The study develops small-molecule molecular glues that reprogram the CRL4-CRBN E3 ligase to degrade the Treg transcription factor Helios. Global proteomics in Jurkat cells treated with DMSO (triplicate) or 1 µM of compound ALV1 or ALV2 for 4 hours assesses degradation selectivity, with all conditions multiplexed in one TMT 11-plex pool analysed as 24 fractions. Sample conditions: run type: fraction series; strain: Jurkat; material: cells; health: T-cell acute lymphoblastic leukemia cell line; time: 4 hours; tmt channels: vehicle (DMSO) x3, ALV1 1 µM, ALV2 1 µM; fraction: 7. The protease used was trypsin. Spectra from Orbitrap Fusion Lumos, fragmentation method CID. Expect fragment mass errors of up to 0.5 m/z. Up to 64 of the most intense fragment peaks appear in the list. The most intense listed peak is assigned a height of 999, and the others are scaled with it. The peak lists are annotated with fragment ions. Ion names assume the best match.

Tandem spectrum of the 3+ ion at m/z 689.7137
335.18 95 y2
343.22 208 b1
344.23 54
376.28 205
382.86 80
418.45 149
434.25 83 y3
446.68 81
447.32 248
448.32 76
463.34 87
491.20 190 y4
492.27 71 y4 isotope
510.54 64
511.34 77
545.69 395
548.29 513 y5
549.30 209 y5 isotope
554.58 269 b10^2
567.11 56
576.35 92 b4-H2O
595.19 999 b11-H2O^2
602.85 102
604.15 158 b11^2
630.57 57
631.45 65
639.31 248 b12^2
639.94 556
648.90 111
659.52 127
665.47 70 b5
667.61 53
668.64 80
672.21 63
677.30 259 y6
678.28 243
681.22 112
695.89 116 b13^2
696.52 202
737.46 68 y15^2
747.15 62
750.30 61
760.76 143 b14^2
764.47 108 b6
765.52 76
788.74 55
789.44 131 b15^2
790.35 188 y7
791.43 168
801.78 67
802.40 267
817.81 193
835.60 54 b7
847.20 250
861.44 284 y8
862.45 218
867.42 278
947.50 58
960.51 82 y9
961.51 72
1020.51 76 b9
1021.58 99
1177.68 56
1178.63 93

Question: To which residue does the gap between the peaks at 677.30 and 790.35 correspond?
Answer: The interval measures 113.05 and matches leucine or isoleucine (L/I), residue mass 113.08.

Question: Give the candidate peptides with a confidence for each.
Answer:
- [TMT6plex]-LPPGAVAGQSVAIEGGVC[Carbamidomethyl]R (prob. 0.99)